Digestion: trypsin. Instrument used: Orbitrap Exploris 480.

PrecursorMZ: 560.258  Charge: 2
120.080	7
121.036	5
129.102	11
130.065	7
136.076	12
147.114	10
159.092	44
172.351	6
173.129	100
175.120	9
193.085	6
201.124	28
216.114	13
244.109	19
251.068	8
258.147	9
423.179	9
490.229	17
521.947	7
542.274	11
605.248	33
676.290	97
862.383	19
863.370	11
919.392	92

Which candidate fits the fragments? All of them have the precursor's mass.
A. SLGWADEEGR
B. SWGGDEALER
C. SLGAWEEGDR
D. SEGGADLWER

Candidate A.

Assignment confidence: almost certain
Fragment assignments: 159.092 = imm W; 173.129 = a_2; 175.120 = y_1; 201.124 = b_2; 216.114 = int GW-CO; 244.109 = int GW; 258.147 = b_3; 423.179 = y_7-NH3(2+); 490.229 = y_4; 605.248 = y_5; 676.290 = y_6; 862.383 = y_7; 919.392 = y_8